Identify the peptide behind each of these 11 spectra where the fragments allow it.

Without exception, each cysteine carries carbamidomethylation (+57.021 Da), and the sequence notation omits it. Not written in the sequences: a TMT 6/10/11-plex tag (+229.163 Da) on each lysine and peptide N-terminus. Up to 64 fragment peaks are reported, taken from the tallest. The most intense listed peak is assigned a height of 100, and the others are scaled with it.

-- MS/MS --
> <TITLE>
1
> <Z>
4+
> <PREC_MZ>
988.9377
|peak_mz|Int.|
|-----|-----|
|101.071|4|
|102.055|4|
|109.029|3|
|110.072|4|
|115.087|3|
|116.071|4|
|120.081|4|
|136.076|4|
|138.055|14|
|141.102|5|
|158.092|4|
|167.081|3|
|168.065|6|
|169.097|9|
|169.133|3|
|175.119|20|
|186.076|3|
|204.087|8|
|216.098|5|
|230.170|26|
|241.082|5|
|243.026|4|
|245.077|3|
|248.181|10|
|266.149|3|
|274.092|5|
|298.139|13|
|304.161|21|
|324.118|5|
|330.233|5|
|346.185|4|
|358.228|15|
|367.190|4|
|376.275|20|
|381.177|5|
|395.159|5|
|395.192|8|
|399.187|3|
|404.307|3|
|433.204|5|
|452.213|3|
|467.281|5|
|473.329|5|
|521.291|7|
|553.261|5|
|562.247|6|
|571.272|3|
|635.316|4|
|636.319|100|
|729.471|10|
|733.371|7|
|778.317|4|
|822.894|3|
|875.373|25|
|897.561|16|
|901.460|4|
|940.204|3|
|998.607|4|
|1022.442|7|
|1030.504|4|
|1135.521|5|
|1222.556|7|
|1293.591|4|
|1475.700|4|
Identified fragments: nothing assigned
Interpretation: unknown

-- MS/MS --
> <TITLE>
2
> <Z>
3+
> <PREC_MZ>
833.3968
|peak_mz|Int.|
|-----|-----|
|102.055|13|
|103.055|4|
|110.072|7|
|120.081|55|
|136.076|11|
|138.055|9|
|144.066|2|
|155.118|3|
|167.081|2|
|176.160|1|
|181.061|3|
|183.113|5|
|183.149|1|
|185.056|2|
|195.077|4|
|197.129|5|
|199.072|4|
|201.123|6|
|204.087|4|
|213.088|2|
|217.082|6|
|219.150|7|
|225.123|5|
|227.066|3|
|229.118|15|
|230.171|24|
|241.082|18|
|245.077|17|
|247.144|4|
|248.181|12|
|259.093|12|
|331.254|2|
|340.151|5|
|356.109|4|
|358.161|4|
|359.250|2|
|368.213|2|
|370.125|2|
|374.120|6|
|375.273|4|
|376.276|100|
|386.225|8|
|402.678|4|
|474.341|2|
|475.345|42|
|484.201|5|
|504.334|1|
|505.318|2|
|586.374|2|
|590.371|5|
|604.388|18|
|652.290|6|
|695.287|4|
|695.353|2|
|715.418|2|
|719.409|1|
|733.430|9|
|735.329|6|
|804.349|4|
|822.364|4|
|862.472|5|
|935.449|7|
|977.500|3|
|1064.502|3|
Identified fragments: y1+ +K 376.276 | y2+ +V 475.345 | y3+ +E 604.388 | y4+ +E 733.430 | y5+ +E 862.472 | y6+ +D 977.500 | b2+ +SS(ph) 484.201 | b4+ +PA 652.290 | y1-NH3+ 359.250 | y3-H2O+ 586.374 | y4-H2O+ 715.418 | b2-H3PO4+ 386.225 | b5-H3PO4+ 735.329 | b6-H3PO4+ 822.364 | b7-H3PO4+ 935.449 | int SL-H2O 183.113 | int SL 201.123 | int DE-CO 217.082 | int FV-CO 219.150 | int DE-H2O 227.066 | int VE 229.118 | int EE-H2O 241.082 | int DE 245.077 | int FV 247.144 | int EE 259.093 | int ELD-H2O 340.151 | int DEE-H2O 356.109 | int ELD 358.161 | int DEE 374.120 | E immonium 102.055 | F immonium 120.081 | whole tag 230.171
Interpretation: SS(ph)PAT(ph)SLFVELDEEEVK (possible) / SS(ph)PATS(ph)LFVELDEEEVK (possible)
Same sequence; the site is what is uncertain.

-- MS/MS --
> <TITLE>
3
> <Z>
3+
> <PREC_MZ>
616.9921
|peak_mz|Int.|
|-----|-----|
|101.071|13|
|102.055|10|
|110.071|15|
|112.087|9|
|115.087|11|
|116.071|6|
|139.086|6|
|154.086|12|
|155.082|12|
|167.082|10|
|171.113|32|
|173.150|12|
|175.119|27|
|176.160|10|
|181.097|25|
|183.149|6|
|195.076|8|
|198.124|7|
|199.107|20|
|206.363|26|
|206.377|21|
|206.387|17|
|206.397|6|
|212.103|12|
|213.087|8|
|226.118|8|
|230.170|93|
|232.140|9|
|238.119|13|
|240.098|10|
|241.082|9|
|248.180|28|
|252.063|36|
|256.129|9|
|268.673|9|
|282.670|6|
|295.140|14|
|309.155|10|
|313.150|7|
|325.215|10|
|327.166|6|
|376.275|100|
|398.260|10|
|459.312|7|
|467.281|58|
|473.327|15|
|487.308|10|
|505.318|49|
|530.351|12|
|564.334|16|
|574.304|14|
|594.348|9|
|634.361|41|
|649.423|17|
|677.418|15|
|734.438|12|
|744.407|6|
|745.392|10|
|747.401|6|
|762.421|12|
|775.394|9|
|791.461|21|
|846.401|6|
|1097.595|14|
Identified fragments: y1+ +K 376.275 | y2+ +E 505.318 | y3+ +E 634.361 | y4+ +Q 762.421 | b2+ +PA 398.260 | b5+ +S(ph)PI 775.394 | y2-H2O+ 487.308 | y4-H2O+ 744.407 | y4-NH3+ 745.392 | b3-H3PO4+ 467.281 | b4-H3PO4+ 564.334 | b5-H3PO4+ 677.418 | b6-H3PO4+ 734.438 | b7-H3PO4+ 791.461 | a5+ 747.401 | int GGP 212.103 | int GPT-H2O 238.119 | int GPT 256.129 | int PTQ-H2O 309.155 | int GGPT 313.150 | int PTQ 327.166 | Q immonium 101.071 | E immonium 102.055 | whole tag 230.170
Interpretation: PAS(ph)PIGGPTQEEK (probable)

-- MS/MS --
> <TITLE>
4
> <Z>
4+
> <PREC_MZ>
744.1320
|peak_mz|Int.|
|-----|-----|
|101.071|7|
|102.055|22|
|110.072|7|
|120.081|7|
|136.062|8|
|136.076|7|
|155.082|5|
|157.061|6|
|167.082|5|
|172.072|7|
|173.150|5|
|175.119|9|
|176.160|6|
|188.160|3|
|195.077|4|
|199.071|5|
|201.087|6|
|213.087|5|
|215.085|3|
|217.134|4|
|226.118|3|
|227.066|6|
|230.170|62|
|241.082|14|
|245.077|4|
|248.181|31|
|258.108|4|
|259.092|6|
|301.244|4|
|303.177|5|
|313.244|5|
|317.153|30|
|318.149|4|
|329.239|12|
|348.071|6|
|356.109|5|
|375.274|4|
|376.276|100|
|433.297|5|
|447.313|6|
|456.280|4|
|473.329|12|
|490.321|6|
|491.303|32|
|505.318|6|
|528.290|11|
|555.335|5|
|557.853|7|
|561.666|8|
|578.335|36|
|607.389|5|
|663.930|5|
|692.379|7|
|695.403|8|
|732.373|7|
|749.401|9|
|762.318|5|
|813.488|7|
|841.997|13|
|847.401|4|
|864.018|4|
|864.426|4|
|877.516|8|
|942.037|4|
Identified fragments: nothing assigned
Interpretation: none found

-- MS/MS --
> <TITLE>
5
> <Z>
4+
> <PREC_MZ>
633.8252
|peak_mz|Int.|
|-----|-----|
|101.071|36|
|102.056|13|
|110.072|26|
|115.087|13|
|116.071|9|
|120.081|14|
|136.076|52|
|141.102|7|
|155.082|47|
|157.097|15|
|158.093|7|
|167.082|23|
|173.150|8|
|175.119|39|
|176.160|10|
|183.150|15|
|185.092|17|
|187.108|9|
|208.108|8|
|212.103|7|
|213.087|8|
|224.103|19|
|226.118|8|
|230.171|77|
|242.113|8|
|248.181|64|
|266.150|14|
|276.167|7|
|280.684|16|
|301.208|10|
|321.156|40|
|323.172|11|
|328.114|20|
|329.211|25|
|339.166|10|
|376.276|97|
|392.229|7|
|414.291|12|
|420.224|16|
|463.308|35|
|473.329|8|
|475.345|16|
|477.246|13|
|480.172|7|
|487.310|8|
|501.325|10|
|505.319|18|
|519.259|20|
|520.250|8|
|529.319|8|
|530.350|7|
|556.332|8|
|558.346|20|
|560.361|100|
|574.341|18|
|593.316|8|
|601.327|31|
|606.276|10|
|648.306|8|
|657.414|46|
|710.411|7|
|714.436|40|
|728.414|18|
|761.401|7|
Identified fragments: nothing assigned
Interpretation: unassigned

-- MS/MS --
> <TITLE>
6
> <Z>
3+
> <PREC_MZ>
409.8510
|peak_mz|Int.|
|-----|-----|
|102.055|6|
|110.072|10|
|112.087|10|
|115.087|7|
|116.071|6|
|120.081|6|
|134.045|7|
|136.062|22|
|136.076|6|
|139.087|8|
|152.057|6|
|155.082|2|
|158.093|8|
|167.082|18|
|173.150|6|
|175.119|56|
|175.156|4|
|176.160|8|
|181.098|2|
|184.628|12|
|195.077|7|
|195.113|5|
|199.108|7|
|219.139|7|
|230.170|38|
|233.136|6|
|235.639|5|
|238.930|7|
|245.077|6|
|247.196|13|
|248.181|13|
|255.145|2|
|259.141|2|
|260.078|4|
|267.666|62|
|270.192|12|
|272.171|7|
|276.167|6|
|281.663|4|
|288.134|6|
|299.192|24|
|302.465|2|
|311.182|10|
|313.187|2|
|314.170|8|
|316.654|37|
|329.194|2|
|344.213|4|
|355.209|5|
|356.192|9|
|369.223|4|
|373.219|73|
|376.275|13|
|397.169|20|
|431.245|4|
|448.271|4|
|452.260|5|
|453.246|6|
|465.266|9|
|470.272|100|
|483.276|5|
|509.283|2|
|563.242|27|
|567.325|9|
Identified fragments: y1+ +R 175.119 | y2+ +P 272.171 | y3+ +T 373.219 | y4+ +P 470.272 | y4++ 235.639 | b1+ +S(ph) 397.169 | y1-NH3+ 158.093 | y2-NH3+ 255.145 | y3-H2O+ 355.209 | y3-NH3+ 356.192 | y4-H2O+ 452.260 | y4-NH3+ 453.246 | R-NH3 immonium 112.087 | whole tag 230.170
Interpretation: S(ph)CSNPTPR (probable) / SCS(ph)NPTPR (unlikely)
Same sequence; the site is what is uncertain.

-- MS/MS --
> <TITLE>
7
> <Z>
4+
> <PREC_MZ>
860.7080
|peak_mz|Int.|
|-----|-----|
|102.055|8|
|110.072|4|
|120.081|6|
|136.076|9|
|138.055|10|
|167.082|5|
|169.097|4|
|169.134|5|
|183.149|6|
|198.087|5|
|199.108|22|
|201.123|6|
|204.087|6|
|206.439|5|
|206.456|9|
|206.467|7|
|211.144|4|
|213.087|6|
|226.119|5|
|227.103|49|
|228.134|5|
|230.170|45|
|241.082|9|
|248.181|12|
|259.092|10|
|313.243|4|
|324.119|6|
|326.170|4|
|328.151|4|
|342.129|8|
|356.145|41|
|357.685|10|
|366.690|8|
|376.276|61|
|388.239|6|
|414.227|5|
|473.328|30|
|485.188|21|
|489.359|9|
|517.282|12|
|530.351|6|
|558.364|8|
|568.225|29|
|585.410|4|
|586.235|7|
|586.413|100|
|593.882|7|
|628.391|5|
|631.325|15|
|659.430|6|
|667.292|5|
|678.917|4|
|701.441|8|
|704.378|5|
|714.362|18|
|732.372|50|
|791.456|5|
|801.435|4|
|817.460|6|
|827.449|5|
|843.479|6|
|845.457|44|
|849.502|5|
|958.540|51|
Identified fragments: nothing assigned
Interpretation: unidentified

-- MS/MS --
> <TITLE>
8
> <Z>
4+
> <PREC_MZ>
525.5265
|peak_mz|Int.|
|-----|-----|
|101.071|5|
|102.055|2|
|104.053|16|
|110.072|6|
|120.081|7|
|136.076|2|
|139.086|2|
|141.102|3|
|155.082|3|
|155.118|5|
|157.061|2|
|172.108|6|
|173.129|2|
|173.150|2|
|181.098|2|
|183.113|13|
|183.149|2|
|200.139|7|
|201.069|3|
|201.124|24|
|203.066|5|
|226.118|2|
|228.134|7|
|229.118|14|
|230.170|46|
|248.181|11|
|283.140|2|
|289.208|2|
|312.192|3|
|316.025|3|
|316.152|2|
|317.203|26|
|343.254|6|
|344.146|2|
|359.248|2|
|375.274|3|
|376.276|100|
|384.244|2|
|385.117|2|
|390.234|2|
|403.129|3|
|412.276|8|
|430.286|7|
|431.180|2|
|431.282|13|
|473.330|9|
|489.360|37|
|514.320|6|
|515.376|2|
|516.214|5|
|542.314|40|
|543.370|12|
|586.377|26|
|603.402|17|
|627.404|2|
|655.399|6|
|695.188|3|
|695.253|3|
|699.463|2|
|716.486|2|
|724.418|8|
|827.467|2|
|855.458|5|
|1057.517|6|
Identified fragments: y1+ +K 376.276 | y2+ +L 489.360 | y3+ +N 603.402 | y4+ +L 716.486 | b1+ +S 317.203 | b3+ +PQ 542.314 | b4+ +I 655.399 | y1-NH3+ 359.248 | y3-NH3+ 586.377 | y4-NH3+ 699.463 | b5-H3PO4+ 724.418 | b6-H3PO4+ 855.458 | b8-H3PO4+ 1057.517 | a1+ 289.208 | a3+ 514.320 | a4+ 627.404 | int LN-CO 200.139 | int DI-CO 201.124 | int SD 203.066 | int PQ 226.118 | int LN 228.134 | int DI 229.118 | int SDI 316.152 | int DID 344.146 | int SDID 431.180 | Q immonium 101.071 | M immonium 104.053 | whole tag 230.170
Interpretation: SPQIS(ph)MSDIDLNLK (likely) / SPQISMS(ph)DIDLNLK (unlikely)
Same sequence; the site is what is uncertain.

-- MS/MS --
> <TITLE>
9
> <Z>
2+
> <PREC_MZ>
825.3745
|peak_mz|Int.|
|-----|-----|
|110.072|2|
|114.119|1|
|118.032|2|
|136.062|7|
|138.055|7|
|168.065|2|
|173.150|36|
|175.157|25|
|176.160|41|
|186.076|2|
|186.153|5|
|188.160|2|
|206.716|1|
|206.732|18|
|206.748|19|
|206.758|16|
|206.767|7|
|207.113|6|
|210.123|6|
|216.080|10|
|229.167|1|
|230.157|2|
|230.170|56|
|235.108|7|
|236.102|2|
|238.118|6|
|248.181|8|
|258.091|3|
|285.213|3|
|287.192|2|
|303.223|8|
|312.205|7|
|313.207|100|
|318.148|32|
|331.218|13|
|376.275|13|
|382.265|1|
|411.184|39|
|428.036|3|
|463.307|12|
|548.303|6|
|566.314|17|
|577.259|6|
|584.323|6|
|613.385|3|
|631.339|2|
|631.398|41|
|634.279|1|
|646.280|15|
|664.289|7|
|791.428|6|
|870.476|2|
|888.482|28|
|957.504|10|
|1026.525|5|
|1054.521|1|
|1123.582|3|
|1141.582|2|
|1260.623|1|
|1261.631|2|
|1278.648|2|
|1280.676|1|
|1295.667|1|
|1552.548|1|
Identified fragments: y1+ +K 376.275 | y2+ +S 463.307 | y4+ +PA 631.398 | y5+ +C 791.428 | y6+ +P 888.482 | b1+ +T(ph) 411.184 | y4-H2O+ 613.385 | y6-H2O+ 870.476 | y7-H3PO4+ 957.504 | y9-H3PO4+ 1141.582 | b3-H2O+ 577.259 | b4-H3PO4+ 664.289 | whole tag 230.170
Interpretation: T(ph)PSS(ph)PCPASK (likely) / T(ph)PS(ph)SPCPASK (unlikely)
Same sequence; the site is what is uncertain.

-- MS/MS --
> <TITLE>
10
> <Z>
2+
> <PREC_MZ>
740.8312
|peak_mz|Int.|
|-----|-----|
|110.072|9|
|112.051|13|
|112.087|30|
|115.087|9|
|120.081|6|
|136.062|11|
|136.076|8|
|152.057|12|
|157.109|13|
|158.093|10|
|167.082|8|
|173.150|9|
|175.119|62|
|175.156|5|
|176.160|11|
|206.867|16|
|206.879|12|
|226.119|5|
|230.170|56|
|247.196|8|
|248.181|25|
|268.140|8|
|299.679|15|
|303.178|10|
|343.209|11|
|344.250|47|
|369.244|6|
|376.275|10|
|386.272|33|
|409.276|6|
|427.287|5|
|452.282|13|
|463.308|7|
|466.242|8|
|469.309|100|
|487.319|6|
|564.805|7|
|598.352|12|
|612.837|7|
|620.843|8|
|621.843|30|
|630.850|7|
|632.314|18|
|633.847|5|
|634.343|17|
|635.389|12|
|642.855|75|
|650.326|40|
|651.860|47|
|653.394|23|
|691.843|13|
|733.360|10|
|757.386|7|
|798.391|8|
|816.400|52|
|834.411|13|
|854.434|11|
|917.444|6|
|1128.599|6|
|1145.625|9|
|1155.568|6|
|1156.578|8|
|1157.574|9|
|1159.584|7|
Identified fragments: y1+ +R 175.119 | y2+ +Q 303.178 | y3+ +Y 466.242 | y5+ +PS 650.326 | b1+ +R 386.272 | y1-H2O+ 157.109 | y1-NH3+ 158.093 | y5-H2O+ 632.314 | y7-H3PO4+ 816.400 | b2-H3PO4+ 469.309 | b4-H3PO4+ 733.360 | b6-H3PO4+ 917.444 | precursor-H3PO4++ 691.843 | R-NH3 immonium 112.087 | Y immonium 136.076 | whole tag 230.170
Interpretation: RT(ph)PS(ph)PSYQR (likely) / RT(ph)PSPS(ph)YQR (unlikely) / RTPS(ph)PS(ph)YQR (unlikely)
Same sequence; the site is what is uncertain.

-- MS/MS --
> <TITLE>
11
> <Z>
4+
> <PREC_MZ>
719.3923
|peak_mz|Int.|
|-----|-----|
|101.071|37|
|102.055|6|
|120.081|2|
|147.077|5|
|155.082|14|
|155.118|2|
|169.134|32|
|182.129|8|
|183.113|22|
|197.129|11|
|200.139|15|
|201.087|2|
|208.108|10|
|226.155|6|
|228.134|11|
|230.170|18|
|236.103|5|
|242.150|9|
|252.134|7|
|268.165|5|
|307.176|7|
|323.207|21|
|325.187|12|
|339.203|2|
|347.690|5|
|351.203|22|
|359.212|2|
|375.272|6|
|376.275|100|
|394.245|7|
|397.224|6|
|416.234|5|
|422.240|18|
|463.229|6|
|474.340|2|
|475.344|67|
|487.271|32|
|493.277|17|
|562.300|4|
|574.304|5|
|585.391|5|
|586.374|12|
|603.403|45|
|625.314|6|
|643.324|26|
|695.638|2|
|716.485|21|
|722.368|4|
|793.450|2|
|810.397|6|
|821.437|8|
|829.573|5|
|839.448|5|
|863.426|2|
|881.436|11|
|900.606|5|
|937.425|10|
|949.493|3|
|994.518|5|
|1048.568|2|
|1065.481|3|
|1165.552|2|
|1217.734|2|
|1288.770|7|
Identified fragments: nothing assigned
Interpretation: unassigned

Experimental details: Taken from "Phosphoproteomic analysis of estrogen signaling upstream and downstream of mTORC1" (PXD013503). The origin of the sample is Homo sapiens. For these measurements the instrument was Q Exactive.